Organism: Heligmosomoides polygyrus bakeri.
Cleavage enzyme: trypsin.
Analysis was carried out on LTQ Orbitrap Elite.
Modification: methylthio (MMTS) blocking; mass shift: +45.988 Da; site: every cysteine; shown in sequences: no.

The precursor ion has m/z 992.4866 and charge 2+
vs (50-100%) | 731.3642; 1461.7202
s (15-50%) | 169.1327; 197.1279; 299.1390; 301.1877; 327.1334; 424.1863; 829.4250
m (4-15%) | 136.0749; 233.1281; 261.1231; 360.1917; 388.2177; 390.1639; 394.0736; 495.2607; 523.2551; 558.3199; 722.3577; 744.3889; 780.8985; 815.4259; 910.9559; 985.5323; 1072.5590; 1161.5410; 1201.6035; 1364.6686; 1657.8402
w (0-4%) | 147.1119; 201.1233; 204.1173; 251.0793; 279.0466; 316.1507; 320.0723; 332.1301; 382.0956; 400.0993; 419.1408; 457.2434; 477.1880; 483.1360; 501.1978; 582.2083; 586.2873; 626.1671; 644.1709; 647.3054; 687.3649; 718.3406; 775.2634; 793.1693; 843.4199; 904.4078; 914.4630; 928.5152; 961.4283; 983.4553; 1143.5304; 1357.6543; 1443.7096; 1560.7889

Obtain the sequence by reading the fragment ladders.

The precursor, m/z 992.4866 with charge state 2+, has neutral mass 1982.959 Da.

y ladder from the C-terminus, baseline water + proton = 19.018:
y1 147.1119: +128.0941 = K
y3 301.1877: +154.0758 = a gap consistent with G + P
y4 388.2177: +87.0300 = S
y6 558.3199: +170.1022 = a gap consistent with A + V, or G + L/I
y7 687.3649: +129.0450 = E
y8 744.3889: +57.0240 = G
y9 815.4259: +71.0370 = A
y10 928.5152: +113.0893 = L/I
y11 985.5323: +57.0171 = G
y12 1072.5590: +87.0267 = S
y13 1201.6035: +129.0445 = E
y14 1364.6686: +163.0651 = Y
y15 1461.7202: +97.0516 = P
y16 1560.7889: +99.0687 = V
y17 1657.8402: +97.0513 = P
The last y ion falls 326.13 short of MH+, which corresponds to perhaps Y + Y

For the b series, read from the N-terminus and start from a proton (1.007):
b2 327.1334: +326.1261 = perhaps Y + Y
b3 424.1863: +97.0529 = P
b4 523.2551: +99.0688 = V

Result: <326.1261>PVPYESGLAGE<170.1022>S<154.0758>K, incomplete where a mass is shown. L stands for leucine or isoleucine, which have the same mass.

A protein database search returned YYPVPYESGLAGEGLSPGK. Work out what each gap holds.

- YY: calculated 326.127, observed 326.1261
- GL: calculated 170.106, observed 170.1022
- PG: calculated 154.074, observed 154.0758
The peptide's calculated mass is 1982.963 Da.

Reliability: confident
Interpreted peaks: y15++ = 731.36 | y15+ = 1461.72 | b2+ = 327.13 | int. PV-CO = 169.13 | a2+ = 299.14 | b3+ = 424.19 | int. PV = 197.13 | y17++ = 829.43 | y3+ = 301.19 | imm(Y) = 136.07 | y12+ = 1072.56 | y8+ = 744.39 | b4+ = 523.26 | y4+ = 388.22 | y9+ = 815.43 | y17+ = 1657.84 | y13+ = 1201.60 | int. PYE = 390.16 | y18++ = 910.96 | int. YP = 261.12 | a4+ = 495.26 | int. YPV = 360.19 | y11+ = 985.53 | y6+ = 558.32 | int. YP-CO = 233.13 | y15-H2O++ = 722.36 | y14+ = 1364.67 | y16++ = 780.90 | int. PYESGL = 647.31 | y16+ = 1560.79 | y15-H2O+ = 1443.71 | y10+ = 928.52 | int. PVPYE = 586.29 | int. YPVP = 457.24 | y7+ = 687.36 | int. LS = 201.12 | y1+ = 147.11